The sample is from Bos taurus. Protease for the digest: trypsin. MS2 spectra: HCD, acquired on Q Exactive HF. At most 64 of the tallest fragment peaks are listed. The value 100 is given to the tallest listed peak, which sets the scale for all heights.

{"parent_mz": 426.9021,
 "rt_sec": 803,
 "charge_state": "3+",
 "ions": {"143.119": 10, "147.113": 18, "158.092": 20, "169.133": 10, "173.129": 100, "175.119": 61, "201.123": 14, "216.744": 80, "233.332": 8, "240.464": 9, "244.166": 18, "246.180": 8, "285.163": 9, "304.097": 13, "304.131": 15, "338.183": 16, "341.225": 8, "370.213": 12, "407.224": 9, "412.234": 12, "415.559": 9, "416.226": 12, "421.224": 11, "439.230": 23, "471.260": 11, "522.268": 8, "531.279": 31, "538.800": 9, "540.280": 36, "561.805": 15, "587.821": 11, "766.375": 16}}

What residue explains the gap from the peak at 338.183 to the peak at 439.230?
The gap is 101.047, which matches threonine (T), residue mass 101.048.

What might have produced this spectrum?
- SLRRPETTYR: 99%

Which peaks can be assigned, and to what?
158.092 (y1-17) | 173.129 (a2) | 175.119 (y1) | 201.123 (b2) | 338.183 (y2) | 370.213 (b6^2) | 421.224 (precursor-17^3) | 439.230 (y3) | 471.260 (b8^2) | 522.268 (y4-18) | 531.279 (y8-17^2) | 540.280 (y4) | 587.821 (y9-17^2) | 766.375 (y6)

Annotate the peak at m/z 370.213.
The peak at m/z 370.213 is assigned to b6^2, which represents the first 6 residues (SLRRPE), charge 2+.

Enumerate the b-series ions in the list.
b2, b6 and b8.

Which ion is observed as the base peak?
The peak at m/z 173.129 comes from a2, that is, the first 2 residues (SL), charge 1+, minus CO.